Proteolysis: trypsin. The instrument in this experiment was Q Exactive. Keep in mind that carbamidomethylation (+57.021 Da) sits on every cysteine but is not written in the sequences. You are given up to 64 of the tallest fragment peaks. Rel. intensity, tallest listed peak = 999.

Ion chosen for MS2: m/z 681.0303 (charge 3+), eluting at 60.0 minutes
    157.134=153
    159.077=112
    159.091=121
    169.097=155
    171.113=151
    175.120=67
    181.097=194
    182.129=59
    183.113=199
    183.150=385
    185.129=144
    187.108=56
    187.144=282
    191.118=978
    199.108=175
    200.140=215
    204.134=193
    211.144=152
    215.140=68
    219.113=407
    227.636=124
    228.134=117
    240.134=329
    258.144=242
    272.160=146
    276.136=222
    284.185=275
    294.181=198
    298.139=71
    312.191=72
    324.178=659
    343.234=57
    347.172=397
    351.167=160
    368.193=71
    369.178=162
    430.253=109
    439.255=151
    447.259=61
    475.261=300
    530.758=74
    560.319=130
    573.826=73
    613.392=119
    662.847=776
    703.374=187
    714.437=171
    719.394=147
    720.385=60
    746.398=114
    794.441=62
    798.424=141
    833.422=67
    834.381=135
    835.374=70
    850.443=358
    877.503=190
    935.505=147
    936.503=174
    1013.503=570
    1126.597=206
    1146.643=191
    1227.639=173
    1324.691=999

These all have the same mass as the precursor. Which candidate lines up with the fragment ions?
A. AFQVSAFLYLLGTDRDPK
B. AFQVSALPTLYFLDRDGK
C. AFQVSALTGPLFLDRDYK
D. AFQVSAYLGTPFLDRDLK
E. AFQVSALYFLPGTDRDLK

Result: B, AFQVSALPTLYFLDRDGK. How many b and y ions match? 4 for A, 13 for B, 6 for C, 4 for D and 6 for E.

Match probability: 99%
Fragment matches: y(2) +GK = 204.134, y(4) +RD = 475.261, y(6) +LD = 703.374, y(7) +F = 850.443, y(8) +Y = 1013.503, y(9) +L = 1126.597, y(10) +T = 1227.639, y(11) +P = 1324.691, y(11)++ = 662.847, y(12)++ +L = 719.394, y(14)++ +SA = 798.424, b(2) +AF = 219.113, b(3) +Q = 347.172, y(2)-NH3 = 187.108, y(7)-NH3 = 833.422, y(13)-NH3++ = 746.398, a(2) = 191.118, int. AL-CO = 157.134, int. SA = 159.077, int. PT-CO = 171.113, int. PT-H2O = 181.097, int. LP-CO = 183.150, int. AL = 185.129, int. TL-CO = 187.144, int. PT = 199.108, int. QV-CO = 200.140, int. LP = 211.144, int. TL = 215.140, int. QV = 228.134, int. VSA-H2O = 240.134, int. VSA = 258.144, int. SAL = 272.160, int. FQ = 276.136, int. LPT-H2O = 294.181, int. LPT = 312.191